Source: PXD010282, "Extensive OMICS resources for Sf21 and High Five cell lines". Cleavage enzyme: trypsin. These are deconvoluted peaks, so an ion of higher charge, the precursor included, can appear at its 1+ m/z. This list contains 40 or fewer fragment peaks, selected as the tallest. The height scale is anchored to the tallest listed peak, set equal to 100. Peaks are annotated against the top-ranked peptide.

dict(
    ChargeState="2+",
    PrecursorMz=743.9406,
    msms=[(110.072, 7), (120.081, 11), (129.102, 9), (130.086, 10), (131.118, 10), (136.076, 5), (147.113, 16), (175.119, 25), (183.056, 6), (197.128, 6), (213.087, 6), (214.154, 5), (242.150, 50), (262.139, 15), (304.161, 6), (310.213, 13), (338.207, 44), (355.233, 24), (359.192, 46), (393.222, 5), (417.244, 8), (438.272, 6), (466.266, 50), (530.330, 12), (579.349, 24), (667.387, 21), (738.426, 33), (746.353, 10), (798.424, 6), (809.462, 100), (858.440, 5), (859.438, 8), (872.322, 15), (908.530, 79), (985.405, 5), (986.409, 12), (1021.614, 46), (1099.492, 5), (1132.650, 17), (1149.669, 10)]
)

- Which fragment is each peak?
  {"y7+": 809.462, "y8+": 908.530, "int LQ": 242.150, "b4+": 466.266, "y9+": 1021.614, "b3+": 338.207, "y6+": 738.426, "y1+": 175.119, "int LLQ": 355.233, "b5+": 579.349, "y5+": 667.387, "y10-NH3+": 1132.650, "a3+": 310.213, "y4+": 530.330, "y10+": 1149.669, "y3+": 417.244, "H immonium": 110.072, "a4+": 438.272, "y2+": 304.161, "a2+": 197.128, "int LQ-CO": 214.154, "int AAHL": 393.222}

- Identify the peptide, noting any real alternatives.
  (-17.03)-QLLQLVAAHLLER
ID confidence: very high, 99%